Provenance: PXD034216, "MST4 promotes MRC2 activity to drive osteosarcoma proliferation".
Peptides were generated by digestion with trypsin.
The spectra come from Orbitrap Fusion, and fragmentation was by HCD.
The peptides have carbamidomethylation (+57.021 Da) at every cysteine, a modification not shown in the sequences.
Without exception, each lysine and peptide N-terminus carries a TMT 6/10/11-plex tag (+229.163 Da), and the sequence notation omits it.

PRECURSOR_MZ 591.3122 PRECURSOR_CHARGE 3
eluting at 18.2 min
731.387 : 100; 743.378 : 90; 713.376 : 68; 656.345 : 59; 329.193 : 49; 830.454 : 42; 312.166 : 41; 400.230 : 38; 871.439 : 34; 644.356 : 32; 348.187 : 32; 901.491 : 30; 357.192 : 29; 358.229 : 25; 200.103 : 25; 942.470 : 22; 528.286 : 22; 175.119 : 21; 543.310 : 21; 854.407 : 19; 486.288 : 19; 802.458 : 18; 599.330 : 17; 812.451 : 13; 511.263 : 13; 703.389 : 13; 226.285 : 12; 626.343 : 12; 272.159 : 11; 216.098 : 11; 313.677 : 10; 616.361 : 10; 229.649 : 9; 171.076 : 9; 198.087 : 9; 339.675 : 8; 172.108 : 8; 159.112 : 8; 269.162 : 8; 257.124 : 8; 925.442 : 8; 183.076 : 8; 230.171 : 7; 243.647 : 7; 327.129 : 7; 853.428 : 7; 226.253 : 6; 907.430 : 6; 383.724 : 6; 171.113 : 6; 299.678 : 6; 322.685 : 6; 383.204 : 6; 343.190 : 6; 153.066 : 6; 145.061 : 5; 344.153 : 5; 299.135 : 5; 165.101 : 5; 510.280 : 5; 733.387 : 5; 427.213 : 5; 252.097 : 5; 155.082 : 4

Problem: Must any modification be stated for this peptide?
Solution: No, none to report.

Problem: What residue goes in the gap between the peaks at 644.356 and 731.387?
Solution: The spacing comes out at 87.031. That corresponds to serine (S), residue mass 87.032.

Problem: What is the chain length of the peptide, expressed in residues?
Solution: A total of 16 residues.

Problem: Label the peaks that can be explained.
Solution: 175.119 y1 | 329.193 y3 | 165.101 y3++ | 400.230 y4 | 528.286 y5 | 599.330 y6 | 656.345 y7 | 743.378 y8 | 871.439 y9 | 942.470 y10 | 358.229 b1 | 486.288 b2 | 543.310 b3 | 644.356 b4 | 731.387 b5 | 830.454 b6 | 901.491 b7 | 312.166 y3-NH3 | 383.204 y4-NH3 | 511.263 y5-NH3 | 853.428 y9-H2O | 854.407 y9-NH3 | 427.213 y9-H2O++ | 925.442 y10-NH3 | 626.343 b4-H2O | 713.376 b5-H2O | 812.451 b6-H2O | 616.361 a4 | 703.389 a5 | 802.458 a6 | 145.061 int(SG) | 155.082 int(PG) | 171.113 int(VA) | 172.108 int(AQ-CO) | 198.087 int(QS-H2O) | 200.103 int(AQ) | 216.098 int(QS) | 257.124 int(GAQ) | 344.153 int(AQSG) | 230.171 cleaved tag

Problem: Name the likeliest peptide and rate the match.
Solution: QQGTSVAQSGAQAPGR - high